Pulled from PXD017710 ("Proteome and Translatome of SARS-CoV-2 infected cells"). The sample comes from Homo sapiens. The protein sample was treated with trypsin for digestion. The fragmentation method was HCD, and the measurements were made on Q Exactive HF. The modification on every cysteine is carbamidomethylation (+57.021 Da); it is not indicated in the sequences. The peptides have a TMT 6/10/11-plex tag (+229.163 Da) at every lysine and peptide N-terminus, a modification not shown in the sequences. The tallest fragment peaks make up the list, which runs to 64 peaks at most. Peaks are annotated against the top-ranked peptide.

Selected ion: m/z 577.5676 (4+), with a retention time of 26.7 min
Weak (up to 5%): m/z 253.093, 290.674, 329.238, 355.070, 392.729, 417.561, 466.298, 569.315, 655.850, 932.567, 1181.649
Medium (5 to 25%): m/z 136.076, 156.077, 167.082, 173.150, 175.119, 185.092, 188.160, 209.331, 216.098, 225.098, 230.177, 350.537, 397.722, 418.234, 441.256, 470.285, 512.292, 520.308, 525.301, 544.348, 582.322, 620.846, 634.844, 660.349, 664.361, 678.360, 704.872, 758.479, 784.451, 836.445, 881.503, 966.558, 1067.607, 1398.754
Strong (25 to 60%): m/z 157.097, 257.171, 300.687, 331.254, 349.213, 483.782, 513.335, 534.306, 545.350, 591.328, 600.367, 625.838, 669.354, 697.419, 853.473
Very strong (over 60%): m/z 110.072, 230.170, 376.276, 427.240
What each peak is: 376.28 y1+ | 513.34 y2+ | 257.17 y2++ | 600.37 y3+ | 300.69 y3++ | 697.42 y4+ | 349.21 y4++ | 784.45 y5+ | 392.73 y5++ | 881.50 y6+ | 441.26 y6++ | 853.47 b6+ | 427.24 b6++ | 966.56 b7+ | 483.78 b7++ | 1067.61 b8+ | 534.31 b8++ | 1181.65 b9+ | 591.33 b9++ | 634.84 b10++ | 678.36 b11++ | 466.30 b2-NH3+ | 836.45 b6-NH3+ | 418.23 b6-H2O++ | 525.30 b8-H2O++ | 582.32 b9-H2O++ | 625.84 b10-H2O++ | 669.35 b11-H2O++ | 704.87 b12-H2O++ | 157.10 int. PS-CO | 167.08 int. PS-H2O | 185.09 int. PS | 216.10 int. TN | 225.10 int. SH | 110.07 H immonium | 230.17 whole tag
Leading candidate: PRPSADLTNSSAPSPSHK
Confidence: 99%
PTMs: only the fixed ones
Theoretical neutral mass: 2306.2385 Da
Precursor mass error: +1.2 ppm
Share of listed intensity explained: 79%
Taxon: Homo sapiens
Order not shown by the fragments: P1-D6